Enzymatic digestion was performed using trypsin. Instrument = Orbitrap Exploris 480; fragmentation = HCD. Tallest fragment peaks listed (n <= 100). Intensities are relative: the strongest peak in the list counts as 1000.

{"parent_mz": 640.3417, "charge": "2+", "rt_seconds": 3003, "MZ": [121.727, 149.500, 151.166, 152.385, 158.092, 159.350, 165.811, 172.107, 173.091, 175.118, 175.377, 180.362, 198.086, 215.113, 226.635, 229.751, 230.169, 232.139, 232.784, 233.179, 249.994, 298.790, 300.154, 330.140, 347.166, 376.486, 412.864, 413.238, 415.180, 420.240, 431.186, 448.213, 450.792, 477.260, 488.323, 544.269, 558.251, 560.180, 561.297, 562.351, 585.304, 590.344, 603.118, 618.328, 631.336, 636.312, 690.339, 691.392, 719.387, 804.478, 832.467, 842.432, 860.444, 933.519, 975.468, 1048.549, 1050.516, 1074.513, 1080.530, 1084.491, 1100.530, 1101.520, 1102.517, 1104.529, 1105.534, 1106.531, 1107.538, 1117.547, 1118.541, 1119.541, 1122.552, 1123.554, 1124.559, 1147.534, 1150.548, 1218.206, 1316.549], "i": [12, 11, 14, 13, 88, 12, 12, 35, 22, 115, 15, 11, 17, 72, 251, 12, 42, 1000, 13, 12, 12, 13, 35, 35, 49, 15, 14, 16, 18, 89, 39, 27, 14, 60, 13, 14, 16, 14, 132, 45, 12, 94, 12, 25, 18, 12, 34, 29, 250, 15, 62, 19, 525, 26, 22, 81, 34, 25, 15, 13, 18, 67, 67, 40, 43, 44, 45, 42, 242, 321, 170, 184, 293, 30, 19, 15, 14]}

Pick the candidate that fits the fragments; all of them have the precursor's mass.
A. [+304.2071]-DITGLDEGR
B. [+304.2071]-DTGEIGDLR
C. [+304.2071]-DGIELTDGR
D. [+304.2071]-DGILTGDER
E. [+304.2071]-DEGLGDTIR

C - [+304.2071]-DGIELTDGR. The counts of b and y ions that match are 7 for A, 3 for B, 14 for C, 7 for D and 5 for E.

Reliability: very high
What each peak is: y1-NH3 (158.092); y1 (175.118); y2-NH3 (215.113); y2 (232.139); internal GIE (300.154); y3-NH3 (330.140); y3 (347.166); internal GIEL (413.238); b1 (420.240); y4-NH3 (431.186); y4 (448.213); b2 (477.260); y5-NH3 (544.269); y5 (561.297); a3 (562.351); b3 (590.344); prec-H2O(2+) (631.336); y6 (690.339); a4 (691.392); b4 (719.387); a5 (804.478); b5 (832.467); y8-H2O (842.432); y8 (860.444); b6 (933.519); b7 (1048.549)